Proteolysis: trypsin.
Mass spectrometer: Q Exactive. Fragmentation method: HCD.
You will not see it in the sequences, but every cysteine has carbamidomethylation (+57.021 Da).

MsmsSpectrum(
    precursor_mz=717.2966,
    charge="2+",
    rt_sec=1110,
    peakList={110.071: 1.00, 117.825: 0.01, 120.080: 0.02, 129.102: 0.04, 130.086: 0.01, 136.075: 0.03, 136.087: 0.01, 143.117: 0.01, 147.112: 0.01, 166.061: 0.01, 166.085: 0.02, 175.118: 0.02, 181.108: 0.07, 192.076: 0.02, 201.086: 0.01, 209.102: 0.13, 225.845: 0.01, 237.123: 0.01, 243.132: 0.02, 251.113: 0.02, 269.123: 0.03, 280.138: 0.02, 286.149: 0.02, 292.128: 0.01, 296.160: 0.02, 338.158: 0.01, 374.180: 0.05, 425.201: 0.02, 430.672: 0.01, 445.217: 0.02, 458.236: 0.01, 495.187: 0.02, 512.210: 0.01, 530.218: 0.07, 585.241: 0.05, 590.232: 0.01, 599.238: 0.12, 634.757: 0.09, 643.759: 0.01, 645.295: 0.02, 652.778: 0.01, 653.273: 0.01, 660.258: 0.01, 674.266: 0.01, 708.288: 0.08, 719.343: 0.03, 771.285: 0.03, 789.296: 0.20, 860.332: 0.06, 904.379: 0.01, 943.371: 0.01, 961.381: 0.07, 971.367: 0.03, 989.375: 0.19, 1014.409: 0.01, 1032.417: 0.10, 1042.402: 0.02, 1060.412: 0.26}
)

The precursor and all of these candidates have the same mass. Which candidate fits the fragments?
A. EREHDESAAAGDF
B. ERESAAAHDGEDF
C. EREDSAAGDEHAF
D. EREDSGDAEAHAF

The answer is D. Matched b and y fragment ions: 4 for A, 4 for B, 10 for C and 18 for D.

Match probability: 99%
Peak assignments: 110.071 [immonium H], 1060.412 [b10], 789.296 [b7], 989.375 [b9], 209.102 [int. AH], 599.238 [b11^2], 1032.417 [a10], 634.757 [b12^2], 708.288 [precursor-18^2], 961.381 [a9], 181.108 [int. AH-28], 530.218 [b4], 860.332 [b8], 374.180 [y3], 269.123 [b2-17], 771.285 [b7-18], 971.367 [b9-18], 1042.402 [b10-18], 495.187 [b9^2], 166.085 [y1], 280.138 [int. AHA], 445.217 [y4], 286.149 [b2], 645.295 [y6], 120.080 [immonium F], 201.086 [int. AE], 590.232 [b11-18^2], 237.123 [y2], 674.266 [b6], 904.379 [y9], 430.672 [b8^2], 512.210 [b4-18], 652.778 [y12^2]